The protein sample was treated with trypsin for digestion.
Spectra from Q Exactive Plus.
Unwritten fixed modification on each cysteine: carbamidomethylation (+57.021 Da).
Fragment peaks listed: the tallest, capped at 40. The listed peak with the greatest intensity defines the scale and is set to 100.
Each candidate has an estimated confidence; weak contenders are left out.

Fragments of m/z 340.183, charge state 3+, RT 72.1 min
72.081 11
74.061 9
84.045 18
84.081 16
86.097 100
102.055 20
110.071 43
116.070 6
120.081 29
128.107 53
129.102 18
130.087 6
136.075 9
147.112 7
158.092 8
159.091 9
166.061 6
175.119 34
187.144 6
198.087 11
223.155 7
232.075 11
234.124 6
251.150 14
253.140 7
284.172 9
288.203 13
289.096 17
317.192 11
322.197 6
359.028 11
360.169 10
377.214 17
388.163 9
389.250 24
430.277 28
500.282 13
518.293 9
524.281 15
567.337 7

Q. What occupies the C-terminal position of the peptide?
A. Arginine (R).

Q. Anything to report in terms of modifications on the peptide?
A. The answer is no.

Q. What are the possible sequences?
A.
1. ACGVLETIR - firm, 99%

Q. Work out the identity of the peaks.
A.
imm V: 72.08
imm T: 74.06
imm E-H2O: 84.05
imm L/I: 86.10
imm E: 102.06
y1-NH3: 158.09
y1: 175.12
b2: 232.08
y2: 288.20
b3: 289.10
a4: 360.17
b4: 388.16
y3: 389.25
y4-H2O: 500.28
y4: 518.29

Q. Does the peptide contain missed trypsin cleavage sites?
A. No.

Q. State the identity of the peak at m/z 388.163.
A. m/z 388.163 = b4; the first 4 residues (ACGV), charge 1+.

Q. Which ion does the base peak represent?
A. The peak at m/z 86.097 comes from imm L/I, that is, the immonium ion of leucine or isoleucine.

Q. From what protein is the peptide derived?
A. Unconventional myosin-Va (Myo5a, Q99104), residues 683 to 691 (shared; other genes: 2).